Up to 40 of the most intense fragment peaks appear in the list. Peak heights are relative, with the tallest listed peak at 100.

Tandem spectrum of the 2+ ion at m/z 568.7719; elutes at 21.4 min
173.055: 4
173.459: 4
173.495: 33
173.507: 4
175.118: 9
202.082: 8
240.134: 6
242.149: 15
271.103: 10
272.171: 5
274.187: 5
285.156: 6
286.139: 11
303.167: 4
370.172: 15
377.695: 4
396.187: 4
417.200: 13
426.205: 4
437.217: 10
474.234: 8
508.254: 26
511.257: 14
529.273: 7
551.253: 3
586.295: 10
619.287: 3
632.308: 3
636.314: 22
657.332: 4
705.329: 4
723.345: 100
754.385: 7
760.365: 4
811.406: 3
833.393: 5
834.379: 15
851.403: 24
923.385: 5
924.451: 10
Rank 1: GDLQSQAM[Dioxidation]VR (90%)
Theoretical neutral mass: 1135.5292 Da
Share of listed intensity explained: 63%
Measured neutral mass: 1135.529 Da
Peak annotations: [(173.055, "b2"), (175.118, "y1"), (242.149, "internal LQ"), (274.187, "y2"), (286.139, "b3"), (396.187, "b4-H2O"), (417.200, "y7-H2O++"), (426.205, "y7++"), (437.217, "y3"), (474.234, "y8-NH3++"), (508.254, "y4"), (619.287, "y5-NH3"), (636.314, "y5"), (705.329, "y6-H2O"), (723.345, "y6"), (833.393, "y7-H2O"), (834.379, "y7-NH3"), (851.403, "y7")]

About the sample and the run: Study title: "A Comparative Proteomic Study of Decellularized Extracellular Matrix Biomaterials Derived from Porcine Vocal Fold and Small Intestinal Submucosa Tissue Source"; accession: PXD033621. In terms of species, the sample is from Sus scrofa. Conditions of this sample: material: small intestinal submucosa; treatment: decellularized (commercial). The peptides result from digestion with trypsin. Data were collected on Orbitrap Fusion.